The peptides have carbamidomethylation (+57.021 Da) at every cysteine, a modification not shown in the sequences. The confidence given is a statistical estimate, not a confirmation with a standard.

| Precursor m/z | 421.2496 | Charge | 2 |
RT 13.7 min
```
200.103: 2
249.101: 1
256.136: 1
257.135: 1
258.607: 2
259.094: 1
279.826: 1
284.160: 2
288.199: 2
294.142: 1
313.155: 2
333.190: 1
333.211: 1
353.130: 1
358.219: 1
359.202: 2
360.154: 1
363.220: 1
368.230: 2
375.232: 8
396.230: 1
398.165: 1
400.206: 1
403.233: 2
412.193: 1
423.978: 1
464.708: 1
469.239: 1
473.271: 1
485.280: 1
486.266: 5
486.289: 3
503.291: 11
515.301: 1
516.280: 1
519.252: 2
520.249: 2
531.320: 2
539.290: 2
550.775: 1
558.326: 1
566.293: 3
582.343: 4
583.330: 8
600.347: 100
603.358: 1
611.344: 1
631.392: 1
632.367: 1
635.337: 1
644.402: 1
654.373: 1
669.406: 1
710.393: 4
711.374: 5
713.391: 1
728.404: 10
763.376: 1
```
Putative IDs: {"IQPQSIR": "confident, 99%"}
Modified residues: none
Theoretical neutral mass: 840.4818 Da
Error: +3.4 ppm
Intensity explained: 66%
Protein: Multifunctional fusion protein (secF, Q57CH6)
Labelled peaks:
- y2, 288.199
- y3, 375.232
- y4-H2O, 485.280
- y4-NH3, 486.266
- y4, 503.291
- y5-H2O, 582.343
- y5, 600.347
- y6-H2O, 710.393
- y6-NH3, 711.374
- y6, 728.404

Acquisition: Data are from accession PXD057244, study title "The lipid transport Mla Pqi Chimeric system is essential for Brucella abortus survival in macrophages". Sample origin: Brucella abortus. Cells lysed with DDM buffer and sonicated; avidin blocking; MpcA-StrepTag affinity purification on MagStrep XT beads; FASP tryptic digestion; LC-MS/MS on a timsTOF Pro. Sample conditions: material: cell lysate; extract: Strep-tag affinity pull-down of MpcA (MagStrep XT beads). Enzymatic digestion was performed using trypsin. Mass spectrometer: timsTOF Pro.